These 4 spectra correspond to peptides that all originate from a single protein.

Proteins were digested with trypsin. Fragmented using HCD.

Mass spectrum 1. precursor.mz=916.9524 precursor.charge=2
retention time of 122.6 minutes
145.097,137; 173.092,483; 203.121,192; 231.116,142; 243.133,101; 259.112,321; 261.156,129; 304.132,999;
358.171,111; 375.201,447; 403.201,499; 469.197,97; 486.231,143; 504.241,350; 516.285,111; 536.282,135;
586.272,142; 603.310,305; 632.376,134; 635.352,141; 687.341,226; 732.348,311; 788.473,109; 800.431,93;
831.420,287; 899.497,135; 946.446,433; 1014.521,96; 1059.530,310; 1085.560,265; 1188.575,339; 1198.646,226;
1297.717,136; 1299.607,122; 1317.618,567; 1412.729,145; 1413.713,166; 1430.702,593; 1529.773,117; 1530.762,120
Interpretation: TAMVIEELDVEVENNK
Certainty: secure
Identified fragments:
ion	m/z
y2+	261.16
y3+	375.20
y4+	504.24
y5+	603.31
y6+	732.35
y7+	831.42
y8+	946.45
y9+	1059.53
y10+	1188.58
y11+	1317.62
y12+	1430.70
y13+	1529.77
b2+	173.09
b3+	304.13
b4+	403.20
b5+	516.29
y3-NH3+	358.17
y4-H2O+	486.23
y11-H2O+	1299.61
a2+	145.10
int. MV-CO	203.12
int. MV	231.12
int. IE	243.13
Further peaks fit a co-eluting peptide: LGIHDVIADVIPAQESR (2+, m/z 917.00): b5+ 536.28, b6+ 635.35, y6+ 687.34, y7+ 800.43, y8+ 899.50, y9+ 1014.52, y10+ 1085.56, y11+ 1198.65, y12+ 1297.72, y13+ 1412.73

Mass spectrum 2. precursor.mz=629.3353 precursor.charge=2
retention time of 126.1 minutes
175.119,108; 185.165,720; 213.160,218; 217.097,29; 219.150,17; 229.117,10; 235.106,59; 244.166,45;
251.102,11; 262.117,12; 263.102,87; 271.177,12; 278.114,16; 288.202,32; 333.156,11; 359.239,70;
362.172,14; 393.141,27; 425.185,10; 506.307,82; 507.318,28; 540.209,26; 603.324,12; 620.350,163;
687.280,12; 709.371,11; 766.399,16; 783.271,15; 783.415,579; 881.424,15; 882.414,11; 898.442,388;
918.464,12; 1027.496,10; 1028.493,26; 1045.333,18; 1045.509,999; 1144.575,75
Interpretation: LVFDYNFAIR
Certainty: secure
Identified fragments:
ion	m/z
y1+	175.12
y2+	288.20
y3+	359.24
y4+	506.31
y5+	620.35
y6+	783.42
y7+	898.44
y8+	1045.51
y9+	1144.58
b2+	213.16
y2-NH3+	271.18
y5-NH3+	603.32
y8-H2O+	1027.50
b7-H2O+	881.42
a2+	185.17
int. FD-CO	235.11
int. NF	262.12
int. FD	263.10
int. YN	278.11
int. NFA	333.16
int. VFD	362.17
int. DYN	393.14
int. YNF	425.19
int. FDYN	540.21

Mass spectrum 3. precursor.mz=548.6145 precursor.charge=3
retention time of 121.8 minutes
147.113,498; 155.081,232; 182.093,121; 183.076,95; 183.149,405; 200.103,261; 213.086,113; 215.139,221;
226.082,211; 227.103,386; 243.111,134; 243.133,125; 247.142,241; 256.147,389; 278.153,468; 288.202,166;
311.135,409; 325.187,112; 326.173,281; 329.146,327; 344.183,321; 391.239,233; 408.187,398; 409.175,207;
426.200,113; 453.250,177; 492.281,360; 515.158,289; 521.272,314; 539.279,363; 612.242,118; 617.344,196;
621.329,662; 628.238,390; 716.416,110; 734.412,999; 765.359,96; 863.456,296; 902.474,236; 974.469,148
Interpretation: QAEPINQEIETLMK
Certainty: secure
Identified fragments:
ion	m/z
y1+	147.11
y2+	278.15
y3+	391.24
y4+	492.28
y5+	621.33
y6+	734.41
y7+	863.46
b2+	200.10
b3+	329.15
b4+	426.20
b5+	539.28
b2-H2O+	182.09
b2-NH3+	183.08
b3-H2O+	311.14
b4-H2O+	408.19
b4-NH3+	409.18
b5-H2O+	521.27
int. TL	215.14
int. EP	227.10
int. NQ	243.11
int. EI	243.13
int. PIN	325.19
int. IET-H2O	326.17
int. IET	344.18

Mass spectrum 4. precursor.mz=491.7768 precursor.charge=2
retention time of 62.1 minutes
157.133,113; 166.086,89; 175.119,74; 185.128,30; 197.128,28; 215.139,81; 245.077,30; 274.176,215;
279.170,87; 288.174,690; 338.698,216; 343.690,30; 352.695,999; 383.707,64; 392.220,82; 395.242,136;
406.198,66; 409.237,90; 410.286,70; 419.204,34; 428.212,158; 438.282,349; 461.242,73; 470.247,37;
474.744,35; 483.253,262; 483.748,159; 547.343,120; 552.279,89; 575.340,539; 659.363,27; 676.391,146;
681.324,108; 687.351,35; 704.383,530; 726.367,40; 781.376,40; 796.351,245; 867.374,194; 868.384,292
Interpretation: RPLAHEIF
Certainty: secure
Identified fragments:
ion	m/z
y1+	166.09
y2+	279.17
b4+	438.28
b5+	575.34
b5++	288.17
b6+	704.38
b6++	352.70
b7++	409.24
b6-NH3+	687.35
b6-H2O++	343.69
a4+	410.29
a5+	547.34
a6+	676.39
int. LA-CO	157.13
int. LA	185.13

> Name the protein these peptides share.
5'-nucleotidase (B9G79_01750, A0A1Z3N4G9, Bdellovibrio bacteriovorus).

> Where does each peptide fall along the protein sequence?
LVFDYNFAIR (59-68), TAMVIEELDVEVENNK (319-334), QAEPINQEIETLMK (335-348), RPLAHEIF (450-457).

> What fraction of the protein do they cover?
The covered part amounts to 48 of 457 residues (11%).